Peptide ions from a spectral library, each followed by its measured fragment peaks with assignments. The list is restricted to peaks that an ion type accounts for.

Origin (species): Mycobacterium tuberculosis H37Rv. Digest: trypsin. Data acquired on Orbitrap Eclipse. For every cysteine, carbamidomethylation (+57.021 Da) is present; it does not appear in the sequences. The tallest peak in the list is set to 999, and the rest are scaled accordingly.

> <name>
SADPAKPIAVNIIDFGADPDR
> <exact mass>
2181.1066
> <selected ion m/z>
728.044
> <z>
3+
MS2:
1. 892.381: 999 <y8>
2. 387.199: 953 <y3>
3. 1064.575: 620 <b11>
4. 1005.464: 617 <y9>
5. 777.355: 555 <y7>
6. 630.286: 470 <y6>
7. 851.464: 297 <b9>
8. 950.530: 293 <b10>
9. 532.790: 218 <b11(2+)>
10. 175.118: 207 <y1>
11. 274.104: 193 <b3>
12. 200.139: 160 <internal AK>
13. 1177.656: 154 <b12>
14. 120.080: 126 <immonium F>
15. 573.263: 125 <y5>
16. 589.334: 106 <b12(2+)>
17. 475.769: 101 <b10(2+)>
18. 502.227: 101 <y4>
19. 297.193: 100 <internal PAK>
20. 131.081: 97 <a2>
21. 214.119: 92 <internal VN>
22. 780.420: 92 <b8>
23. 199.180: 88 <internal II-CO>
24. 159.076: 85 <b2>
25. 426.237: 82 <b9(2+)>
26. 228.134: 70 <internal NI>
27. 578.369: 67 <internal PAKPIA>
28. 442.194: 65 <b5>
29. 570.289: 60 <b6>
30. 1232.594: 60 <y11>
31. 370.173: 57 <y3-NH3>
32. 227.175: 56 <internal II>
33. 282.180: 56 <internal PIA>
34. 1118.546: 51 <y10>
35. 495.291: 46 <internal PIAVN>
36. 389.182: 44 <y7(2+)>
37. 524.279: 44 <b11-NH3(2+)>
38. 229.119: 35 <internal ID>
39. 874.370: 33 <y8-H2O>
40. 412.217: 33 <internal DPAK>
41. 285.155: 33 <internal AVN>
42. 613.255: 31 <y6-NH3>
43. 171.111: 30 <internal AV>
Confidence: 0.99

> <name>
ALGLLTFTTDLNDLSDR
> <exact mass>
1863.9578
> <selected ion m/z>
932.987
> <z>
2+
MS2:
1. 1149.539: 999 <y10>
2. 1397.654: 983 <y12>
3. 1296.605: 804 <y11>
4. 242.150: 622 <b3>
5. 1048.491: 522 <y9>
6. 355.235: 473 <b4>
7. 327.240: 413 <a4>
8. 832.417: 382 <y7>
9. 490.263: 287 <y4>
10. 1510.738: 281 <y13>
11. 947.443: 249 <y8>
12. 284.197: 173 <internal LGL>
13. 175.119: 173 <y1>
14. 157.133: 161 <a2>
15. 440.323: 156 <a5>
16. 719.336: 150 <y6>
17. 185.128: 150 <b2>
18. 377.179: 102 <y3>
19. 1379.644: 89 <y12-H2O>
20. 472.255: 87 <y4-H2O>
21. 605.295: 80 <y5>
22. 551.354: 77 <b6-H2O>
23. 468.320: 73 <b5>
24. 569.368: 66 <b6>
25. 698.429: 58 <b7-H2O>
26. 143.118: 57 <internal LG-CO>
27. 1279.588: 50 <y11-NH3>
28. 197.128: 48 <internal LT-H2O>
29. 923.977: 47 <parent-H2O(2+)>
30. 290.147: 46 <y2>
31. 690.332: 45 <y12-H2O(2+)>
32. 541.372: 42 <a6>
33. 215.140: 42 <internal LT>
34. 1493.704: 38 <y13-NH3>
35. 227.176: 35 <internal LL>
36. 385.246: 35 <internal GLLT>
37. 120.081: 34 <immonium F>
38. 171.113: 33 <internal LG>
39. 1131.526: 32 <y10-H2O>
40. 831.923: 31 <y15-H2O(2+)>
Confidence: 0.99